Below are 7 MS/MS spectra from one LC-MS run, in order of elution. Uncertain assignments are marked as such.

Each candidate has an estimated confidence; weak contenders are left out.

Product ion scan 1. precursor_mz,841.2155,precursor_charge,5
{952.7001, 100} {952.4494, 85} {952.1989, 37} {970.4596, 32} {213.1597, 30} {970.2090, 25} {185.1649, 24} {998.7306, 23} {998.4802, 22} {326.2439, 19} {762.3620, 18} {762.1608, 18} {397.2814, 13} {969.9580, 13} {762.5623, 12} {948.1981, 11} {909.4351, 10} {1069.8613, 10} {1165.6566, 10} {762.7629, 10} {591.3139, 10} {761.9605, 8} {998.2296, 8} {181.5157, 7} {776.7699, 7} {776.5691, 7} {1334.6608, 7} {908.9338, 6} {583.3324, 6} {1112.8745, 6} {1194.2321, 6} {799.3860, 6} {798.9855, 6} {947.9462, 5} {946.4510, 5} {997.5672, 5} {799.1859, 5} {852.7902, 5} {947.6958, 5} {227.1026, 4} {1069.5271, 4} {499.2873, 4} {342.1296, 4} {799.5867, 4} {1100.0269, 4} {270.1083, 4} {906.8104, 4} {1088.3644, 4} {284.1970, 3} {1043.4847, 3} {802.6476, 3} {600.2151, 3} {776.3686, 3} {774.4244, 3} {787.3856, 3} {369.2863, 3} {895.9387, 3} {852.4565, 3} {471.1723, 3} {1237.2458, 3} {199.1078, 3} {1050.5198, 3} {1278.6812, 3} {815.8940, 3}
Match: VIIAPEDEEGGDSGDYPLKAELLFAHTPKYPEEPPSYK 90%
Precursor error: -0.2 ppm
Bond coverage: 12 of 37
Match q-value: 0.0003
Protein match: RWD domain-containing protein (CHLRE_03g201776v5, A0A2K3DZN2)
Residues the ladder does not order: V1-I2, P5-E9, G11-D15, P17-L23, F24-T27, P28-Y30, P31-E33, S36-K38
Assigned peaks:
| m/z | ion |
|---|---|
| 199.11 | y3++ +SYK |
| 591.31 | y5 +PP |
| 946.45 | y8 +PEE |
| 1334.66 | y11 +PKY |
| 895.94 | y15++ |
| 852.46 | y22+++ |
| 906.81 | y23+++ +Y |
| 1050.52 | y28+++ |
| 1069.53 | y29+++ +G |
| 213.16 | b2 +VI |
| 326.24 | b3 +I |
| 397.28 | b4 +A |
| 185.16 | a2 |
| 369.29 | a4 |
| 852.79 | y22+++ M+1 |
| 1069.86 | y29+++ M+1 |

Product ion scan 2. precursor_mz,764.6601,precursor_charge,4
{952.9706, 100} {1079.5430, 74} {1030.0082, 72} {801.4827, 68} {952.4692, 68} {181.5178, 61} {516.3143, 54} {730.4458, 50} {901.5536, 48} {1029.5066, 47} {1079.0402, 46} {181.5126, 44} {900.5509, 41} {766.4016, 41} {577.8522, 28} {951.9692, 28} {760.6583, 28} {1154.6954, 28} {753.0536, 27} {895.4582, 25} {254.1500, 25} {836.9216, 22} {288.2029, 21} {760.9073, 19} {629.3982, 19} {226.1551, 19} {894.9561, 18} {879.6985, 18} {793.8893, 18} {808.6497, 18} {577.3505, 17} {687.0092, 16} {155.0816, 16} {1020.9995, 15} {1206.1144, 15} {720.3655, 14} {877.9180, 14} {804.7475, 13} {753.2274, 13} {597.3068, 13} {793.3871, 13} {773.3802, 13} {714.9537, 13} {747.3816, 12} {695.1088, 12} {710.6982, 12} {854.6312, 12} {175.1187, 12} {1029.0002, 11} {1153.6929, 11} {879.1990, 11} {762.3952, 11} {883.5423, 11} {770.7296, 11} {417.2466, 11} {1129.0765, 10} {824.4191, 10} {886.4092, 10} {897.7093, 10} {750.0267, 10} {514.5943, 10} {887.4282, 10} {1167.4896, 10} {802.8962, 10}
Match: KIASKEEDQLGDTSTLADPGVVATLVELR 90%
Precursor error: +0.9 ppm
Bond coverage: 10 of 28
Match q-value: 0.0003
Protein match: acetate--CoA ligase (CHLRE_01g055408v5, A8JCQ8)
Residues the ladder does not order: K1-D18, P19-G20
Assigned peaks:
| m/z | ion |
|---|---|
| 175.12 | y1 +R |
| 288.20 | y2 +L |
| 417.25 | y3 +E |
| 516.31 | y4 +V |
| 629.40 | y5 +L |
| 730.45 | y6 +T |
| 801.48 | y7 +A |
| 900.55 | y8 +V |
| 1153.69 | y11 +PGV |
| 577.35 | y11++ |
| 951.97 | b18++ |
| 1029.00 | b20++ +PG |
| 793.39 | b15-H2O++ |
| 254.15 | PGV internal |
| 793.89 | b15-H2O++ M+1 |

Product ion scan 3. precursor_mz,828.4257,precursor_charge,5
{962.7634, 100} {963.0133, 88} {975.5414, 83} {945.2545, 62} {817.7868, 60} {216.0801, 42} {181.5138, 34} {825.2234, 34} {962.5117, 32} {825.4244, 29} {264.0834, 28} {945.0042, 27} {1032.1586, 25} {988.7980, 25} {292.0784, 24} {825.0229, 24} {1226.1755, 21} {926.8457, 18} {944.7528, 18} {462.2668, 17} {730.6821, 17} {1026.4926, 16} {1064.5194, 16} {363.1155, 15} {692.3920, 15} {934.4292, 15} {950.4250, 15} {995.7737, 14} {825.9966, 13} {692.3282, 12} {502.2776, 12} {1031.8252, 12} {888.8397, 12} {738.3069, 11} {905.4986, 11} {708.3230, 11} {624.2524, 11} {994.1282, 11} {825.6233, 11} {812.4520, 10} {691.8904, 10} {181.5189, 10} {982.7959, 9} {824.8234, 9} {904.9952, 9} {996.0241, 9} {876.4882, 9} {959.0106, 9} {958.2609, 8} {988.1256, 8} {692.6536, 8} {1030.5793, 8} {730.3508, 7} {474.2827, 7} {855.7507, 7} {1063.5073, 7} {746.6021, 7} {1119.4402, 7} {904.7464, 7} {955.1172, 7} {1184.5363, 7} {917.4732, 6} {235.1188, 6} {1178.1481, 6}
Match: C(cam)MAC(cam)DRPLDQLDVLPGPHIPTQQLPIRVPAATDVSTR 90%
Precursor error: -0.0 ppm
Bond coverage: 13 of 36
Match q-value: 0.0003
Protein match: Uncharacterized protein (CHLRE_03g161550v5, A8IFZ1)
Residues the ladder does not order: C1-M2, C4-D9, V13-L14, P15-H18, P20-T21, Q22-L24, P25-V28, P29-D33, V34-R37
Assigned peaks:
| m/z | ion |
|---|---|
| 462.27 | y4 |
| 917.47 | y9 |
| 691.89 | y13++ |
| 876.49 | y16++ +QQL |
| 975.54 | y18++ +PT |
| 1226.18 | y23++ |
| 817.79 | y23+++ |
| 926.85 | y26+++ +DVL |
| 292.08 | b2 +C(cam)M |
| 363.12 | b3 +A |
| 1119.44 | b9 |
| 624.25 | b10++ +Q |
| 738.31 | b12++ +LD |
| 692.65 | b18+++ |
| 730.35 | b19+++ +I |
| 264.08 | a2 |
| 824.82 | precursor-H2O^5 |
| 825.02 | precursor-NH3^5 |
| 502.28 | PGPHI internal |
| 692.39 | y13++ M+1 |
| 730.68 | b19+++ M+1 |
| 825.22 | precursor-NH3^5 M+1 |
| 825.42 | precursor-NH3^5 M+2 |
| 825.62 | precursor-NH3^5 M+3 |

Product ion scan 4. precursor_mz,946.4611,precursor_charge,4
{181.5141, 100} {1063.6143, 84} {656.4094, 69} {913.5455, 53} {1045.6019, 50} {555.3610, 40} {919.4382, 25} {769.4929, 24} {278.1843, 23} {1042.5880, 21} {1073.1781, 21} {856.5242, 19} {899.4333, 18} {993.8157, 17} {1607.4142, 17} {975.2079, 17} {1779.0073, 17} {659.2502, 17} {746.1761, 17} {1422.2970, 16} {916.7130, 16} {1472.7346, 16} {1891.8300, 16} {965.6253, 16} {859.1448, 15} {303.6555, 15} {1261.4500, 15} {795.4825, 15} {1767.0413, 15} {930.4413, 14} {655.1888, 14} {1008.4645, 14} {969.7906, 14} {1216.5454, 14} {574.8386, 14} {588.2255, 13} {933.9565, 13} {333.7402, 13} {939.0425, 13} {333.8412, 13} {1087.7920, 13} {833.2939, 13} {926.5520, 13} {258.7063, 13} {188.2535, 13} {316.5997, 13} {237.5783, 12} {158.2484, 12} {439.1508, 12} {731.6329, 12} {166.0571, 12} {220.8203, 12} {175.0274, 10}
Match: LDALLSHLTVPDM(ox)GPGGAGDSMSGTESGAEGSITPGIIR 35% or LDALLSHLTVPDMGPGGAGDSM(ox)SGTESGAEGSITPGIIR 25%
Too few site-determining ions to place the modification firmly.
Assigned peaks (best match):
| m/z | ion |
|---|---|
| 555.36 | y5 |
| 278.18 | y5++ |
| 656.41 | y6 +T |
| 769.49 | y7 +I |
| 856.52 | y8 +S |
| 913.55 | y9 +G |
| 1042.59 | y10 +E |
| 1063.61 | b10 |
| 1045.60 | b10-H2O |

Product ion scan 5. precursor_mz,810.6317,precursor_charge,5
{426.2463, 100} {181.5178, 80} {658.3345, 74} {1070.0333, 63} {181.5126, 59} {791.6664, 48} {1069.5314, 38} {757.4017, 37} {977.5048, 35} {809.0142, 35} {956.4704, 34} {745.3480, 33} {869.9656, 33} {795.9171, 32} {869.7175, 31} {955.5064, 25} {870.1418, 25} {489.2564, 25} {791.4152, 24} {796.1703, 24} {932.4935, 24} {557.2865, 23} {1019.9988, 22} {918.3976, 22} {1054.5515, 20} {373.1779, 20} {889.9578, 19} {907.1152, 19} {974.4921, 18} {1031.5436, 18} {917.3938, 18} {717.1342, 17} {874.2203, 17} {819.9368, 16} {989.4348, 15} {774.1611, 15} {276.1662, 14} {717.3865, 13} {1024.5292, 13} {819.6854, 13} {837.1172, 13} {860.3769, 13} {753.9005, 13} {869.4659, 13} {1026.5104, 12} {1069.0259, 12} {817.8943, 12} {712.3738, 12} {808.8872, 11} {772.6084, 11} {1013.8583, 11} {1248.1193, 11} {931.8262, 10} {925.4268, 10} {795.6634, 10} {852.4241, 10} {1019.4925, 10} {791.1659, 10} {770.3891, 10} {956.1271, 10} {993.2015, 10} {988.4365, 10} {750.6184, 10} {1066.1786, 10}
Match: ITSVLEEHTRPAGLLFGLHHDALVGEALDSLVTMPPGR 60%
Assigned peaks:
| m/z | ion |
|---|---|
| 426.25 | y4 |
| 557.29 | y5 +M |
| 658.33 | y6 +T |
| 757.40 | y7 +V |
| 931.83 | b26+++ |
| 955.51 | b27+++ +A |
| 993.20 | b28+++ +L |
| 1031.54 | b29+++ +D |

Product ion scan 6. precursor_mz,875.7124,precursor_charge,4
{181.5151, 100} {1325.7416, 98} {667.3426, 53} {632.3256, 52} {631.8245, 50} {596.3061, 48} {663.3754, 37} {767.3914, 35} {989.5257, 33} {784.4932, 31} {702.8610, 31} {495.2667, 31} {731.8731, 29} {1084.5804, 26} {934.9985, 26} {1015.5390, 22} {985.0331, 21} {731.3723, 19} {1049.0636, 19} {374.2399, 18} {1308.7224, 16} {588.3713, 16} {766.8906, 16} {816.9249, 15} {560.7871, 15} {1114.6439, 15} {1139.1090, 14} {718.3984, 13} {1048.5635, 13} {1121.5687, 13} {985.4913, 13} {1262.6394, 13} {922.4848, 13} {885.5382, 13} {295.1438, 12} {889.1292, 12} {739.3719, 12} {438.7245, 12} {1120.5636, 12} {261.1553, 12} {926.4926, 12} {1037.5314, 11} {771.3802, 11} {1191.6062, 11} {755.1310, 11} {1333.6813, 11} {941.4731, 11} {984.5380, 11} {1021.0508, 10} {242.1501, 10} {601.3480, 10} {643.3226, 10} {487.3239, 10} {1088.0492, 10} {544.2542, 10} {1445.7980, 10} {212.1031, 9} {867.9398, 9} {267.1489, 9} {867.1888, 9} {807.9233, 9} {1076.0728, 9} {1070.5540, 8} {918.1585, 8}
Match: RSSTITTELMAAAAGAVGGGMLQPNTQTPVTLLNK 99%
Precursor error: +0.9 ppm
Bond coverage: 18 of 34
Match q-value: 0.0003
Protein match: Nephrocystin 3-like N-terminal domain-containing protein (CHLRE_12g512750v5, A0A2K3D2H6)
Residues the ladder does not order: R1-E8, G18-Q23, P24-N25, T26-Q27, P29-V30, N34-K35
Assigned peaks:
| m/z | ion |
|---|---|
| 261.16 | y2 +NK |
| 374.24 | y3 +L |
| 487.32 | y4 +L |
| 588.37 | y5 +T |
| 784.49 | y7 +PV |
| 885.54 | y8 +T |
| 1114.64 | y10 +TQ |
| 1325.74 | y12 +PN |
| 663.38 | y12++ |
| 935.00 | y18++ |
| 984.54 | y19++ +V |
| 1048.56 | y21++ +GA |
| 438.72 | b8++ |
| 989.53 | b9 +L |
| 495.27 | b9++ |
| 1120.56 | b10 +M |
| 560.79 | b10++ |
| 1191.61 | b11 +A |
| 596.31 | b11++ |
| 1262.64 | b12 +A |
| 631.82 | b12++ |
| 1333.68 | b13 +A |
| 667.34 | b13++ |
| 702.86 | b14++ +A |
| 731.37 | b15++ +G |
| 766.89 | b16++ +A |
| 1088.05 | b23++ |
| 1308.72 | y12-NH3 |
| 718.40 | y13-H2O++ |
| 926.49 | y18-NH3++ |
| 212.10 | PN internal |
| 242.15 | LQ internal |
| 632.33 | b12++ M+1 |
| 731.87 | b15++ M+1 |
| 985.03 | y19++ M+1 |
| 1049.06 | y21++ M+1 |
| 1121.57 | b10 M+1 |

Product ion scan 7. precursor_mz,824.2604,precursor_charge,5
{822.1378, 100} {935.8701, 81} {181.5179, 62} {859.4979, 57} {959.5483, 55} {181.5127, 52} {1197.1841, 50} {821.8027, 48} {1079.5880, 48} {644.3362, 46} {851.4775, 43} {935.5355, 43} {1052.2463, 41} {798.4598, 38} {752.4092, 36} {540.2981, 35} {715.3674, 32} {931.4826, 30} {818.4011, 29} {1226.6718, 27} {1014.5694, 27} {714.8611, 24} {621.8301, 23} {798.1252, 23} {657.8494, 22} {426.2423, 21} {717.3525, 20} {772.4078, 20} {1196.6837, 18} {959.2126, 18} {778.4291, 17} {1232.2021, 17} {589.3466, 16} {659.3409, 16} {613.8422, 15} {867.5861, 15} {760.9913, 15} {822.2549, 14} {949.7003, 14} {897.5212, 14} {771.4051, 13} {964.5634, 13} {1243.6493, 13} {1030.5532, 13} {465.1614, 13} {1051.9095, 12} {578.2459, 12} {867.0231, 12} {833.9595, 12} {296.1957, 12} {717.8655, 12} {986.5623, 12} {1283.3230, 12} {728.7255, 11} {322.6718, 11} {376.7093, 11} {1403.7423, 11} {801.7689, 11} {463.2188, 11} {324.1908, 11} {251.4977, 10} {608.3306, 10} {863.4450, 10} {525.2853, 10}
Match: LHGLPAYVLDYADLIAPNLVEKPFLKPVVITGPTTGER 90%
Precursor error: -0.2 ppm
Bond coverage: 16 of 37
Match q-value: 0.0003
Protein match: adenylate kinase (CHLRE_12g519950v5, A0A2K3D425)
Residues the ladder does not order: L1-A6, P17-K26, P27-V28, G32-R38
Assigned peaks:
| m/z | ion |
|---|---|
| 717.35 | y7 |
| 818.40 | y8 +T |
| 931.48 | y9 +I |
| 1030.55 | y10 +V |
| 1226.67 | y12 +PV |
| 613.84 | y12++ |
| 1196.68 | y22++ |
| 798.13 | y22+++ |
| 1232.20 | y23++ +A |
| 821.80 | y23+++ |
| 859.50 | y24+++ +I |
| 935.54 | y26+++ +DL |
| 959.21 | y27+++ +A |
| 1051.91 | y29+++ +DY |
| 589.35 | b6 |
| 752.41 | b7 +Y |
| 376.71 | b7++ |
| 851.48 | b8 +V |
| 426.24 | b8++ |
| 964.56 | b9 +L |
| 1079.59 | b10 +D |
| 540.30 | b10++ |
| 621.83 | b11++ +Y |
| 714.86 | b13++ +AD |
| 771.41 | b14++ +L |
| 296.20 | PVV internal |
| 463.22 | LDYA internal |
| 465.16 | DYAD internal |
| 659.34 | PAYVLD internal |
| 715.37 | b13++ M+1 |
| 798.46 | y22+++ M+1 |
| 822.14 | y23+++ M+1 |
| 935.87 | y26+++ M+1 |
| 959.55 | y27+++ M+1 |
| 1052.25 | y29+++ M+1 |
| 1197.18 | y22++ M+1 |

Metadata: Source species: Chlamydomonas reinhardtii. The study determines the structure of retrograde intraflagellar transport trains in Chlamydomonas cilia using cryo-electron tomography and in situ cross-linking mass spectrometry. Cilia from a temperature-sensitive dynein-2 mutant, shifted to the restrictive temperature to enrich retrograde trains, were cross-linked with DSSO during deciliation. Size-exclusion fractions of the digest were analysed by LC-MS in two independent preparations. The sample: strain: CC-4422 (dhc1b-3, mt+); genotype: dhc1b-3 temperature-sensitive dynein-2 heavy chain mutant; material: cilia; treatment: 34 °C for 10 hours, in situ DSSO cross-linking; medium: Tris-acetate-phosphate (TAP); extract: DSSO cross-linked peptides, size exclusion chromatography fraction; fraction: SEC B2. Protein cleavage by trypsin. Analysis was carried out on Orbitrap Eclipse.